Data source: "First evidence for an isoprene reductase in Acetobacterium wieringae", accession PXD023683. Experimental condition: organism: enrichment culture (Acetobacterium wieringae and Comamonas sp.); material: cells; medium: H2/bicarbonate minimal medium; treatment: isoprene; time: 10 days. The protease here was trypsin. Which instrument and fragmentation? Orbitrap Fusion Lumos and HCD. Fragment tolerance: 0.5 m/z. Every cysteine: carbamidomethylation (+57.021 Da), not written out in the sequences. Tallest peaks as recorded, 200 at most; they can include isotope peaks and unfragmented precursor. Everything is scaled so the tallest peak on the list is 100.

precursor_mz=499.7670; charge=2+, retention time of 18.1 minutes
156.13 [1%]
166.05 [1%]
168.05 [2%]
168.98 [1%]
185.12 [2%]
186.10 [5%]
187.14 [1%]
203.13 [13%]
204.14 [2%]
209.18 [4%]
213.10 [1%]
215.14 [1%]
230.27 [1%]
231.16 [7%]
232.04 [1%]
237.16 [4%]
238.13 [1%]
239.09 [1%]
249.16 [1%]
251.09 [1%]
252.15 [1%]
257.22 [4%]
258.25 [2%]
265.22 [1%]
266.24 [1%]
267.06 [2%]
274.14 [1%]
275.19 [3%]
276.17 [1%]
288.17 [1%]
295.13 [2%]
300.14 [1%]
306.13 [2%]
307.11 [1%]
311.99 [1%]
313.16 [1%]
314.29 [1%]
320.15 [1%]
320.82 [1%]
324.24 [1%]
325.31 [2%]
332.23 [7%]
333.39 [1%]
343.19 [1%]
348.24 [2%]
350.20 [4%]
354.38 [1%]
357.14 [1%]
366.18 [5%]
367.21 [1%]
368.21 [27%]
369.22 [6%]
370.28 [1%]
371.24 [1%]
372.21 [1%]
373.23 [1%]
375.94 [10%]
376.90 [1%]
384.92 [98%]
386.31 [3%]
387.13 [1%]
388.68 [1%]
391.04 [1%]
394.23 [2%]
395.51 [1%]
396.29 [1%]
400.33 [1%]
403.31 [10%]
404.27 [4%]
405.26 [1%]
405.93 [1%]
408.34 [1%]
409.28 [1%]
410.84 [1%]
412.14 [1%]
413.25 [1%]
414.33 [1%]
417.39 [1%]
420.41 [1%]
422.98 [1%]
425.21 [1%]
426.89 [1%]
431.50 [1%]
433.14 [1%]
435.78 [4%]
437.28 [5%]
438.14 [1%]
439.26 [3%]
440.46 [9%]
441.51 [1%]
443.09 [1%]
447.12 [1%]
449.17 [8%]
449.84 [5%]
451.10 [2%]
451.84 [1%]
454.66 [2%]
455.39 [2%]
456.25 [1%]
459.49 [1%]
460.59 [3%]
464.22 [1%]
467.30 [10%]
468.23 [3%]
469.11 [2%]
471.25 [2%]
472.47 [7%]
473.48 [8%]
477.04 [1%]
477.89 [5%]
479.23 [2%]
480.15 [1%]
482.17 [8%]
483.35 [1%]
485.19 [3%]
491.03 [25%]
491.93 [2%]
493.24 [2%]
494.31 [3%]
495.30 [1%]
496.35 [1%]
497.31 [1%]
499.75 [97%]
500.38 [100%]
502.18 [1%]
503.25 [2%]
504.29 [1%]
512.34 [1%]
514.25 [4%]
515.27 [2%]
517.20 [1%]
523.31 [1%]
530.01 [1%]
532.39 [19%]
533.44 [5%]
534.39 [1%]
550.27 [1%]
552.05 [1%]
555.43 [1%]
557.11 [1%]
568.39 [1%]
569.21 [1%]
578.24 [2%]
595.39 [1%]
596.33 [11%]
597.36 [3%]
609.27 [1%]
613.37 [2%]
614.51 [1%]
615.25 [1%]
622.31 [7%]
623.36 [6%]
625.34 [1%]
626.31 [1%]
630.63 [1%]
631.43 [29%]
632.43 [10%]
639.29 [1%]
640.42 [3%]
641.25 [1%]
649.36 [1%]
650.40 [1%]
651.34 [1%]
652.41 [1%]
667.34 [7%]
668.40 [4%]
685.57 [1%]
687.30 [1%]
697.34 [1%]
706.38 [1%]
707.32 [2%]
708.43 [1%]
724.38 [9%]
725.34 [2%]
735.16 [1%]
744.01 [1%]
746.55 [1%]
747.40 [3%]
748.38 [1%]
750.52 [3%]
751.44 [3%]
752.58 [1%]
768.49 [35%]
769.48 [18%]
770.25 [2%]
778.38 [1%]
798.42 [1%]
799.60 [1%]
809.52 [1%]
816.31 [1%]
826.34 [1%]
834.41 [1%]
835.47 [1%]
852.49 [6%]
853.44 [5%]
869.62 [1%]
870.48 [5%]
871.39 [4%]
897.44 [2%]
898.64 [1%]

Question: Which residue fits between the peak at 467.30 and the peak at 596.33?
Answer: The residue matching the gap of 129.03 is glutamate (E), residue mass 129.04.

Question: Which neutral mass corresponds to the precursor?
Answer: Computed: 997.519 Da. Method: (m/z − 1.00728) × 2.

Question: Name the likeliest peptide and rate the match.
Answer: TEHVEAGKK
Confidence: 99%

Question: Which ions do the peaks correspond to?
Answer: 203.13 -> a2+, 231.16 -> b2+, 257.22 -> y2-H2O+, 275.19 -> y2+, 332.23 -> y3+, 350.20 -> b3-H2O+, 368.21 -> b3+, 369.22 -> b3+ iso1, 375.94 -> y7-H2O++, 384.92 -> y7++, 386.31 -> y4-NH3+, 403.31 -> y4+, 439.26 -> a4+, 440.46 -> y8-H2O++, 449.17 -> b4-H2O+ or y8++, 467.30 -> b4+, 468.23 -> b4+ iso1, 491.03 -> parent-H2O++, 514.25 -> y5-H2O+, 515.27 -> y5-H2O+ iso1, 532.39 -> y5+, 533.44 -> y5+ iso1, 596.33 -> b5+, 597.36 -> b5+ iso1, 631.43 -> y6+, 632.43 -> y6+ iso1, 667.34 -> b6+, 724.38 -> b7+, 725.34 -> b7+ iso1, 750.52 -> y7-H2O+, 751.44 -> y7-NH3+, 752.58 -> y7-NH3+ iso1, 768.49 -> y7+, 769.48 -> y7+ iso1, 852.49 -> b8+

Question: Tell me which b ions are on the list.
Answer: b2, b3, b4, b5, b6, b7 and b8.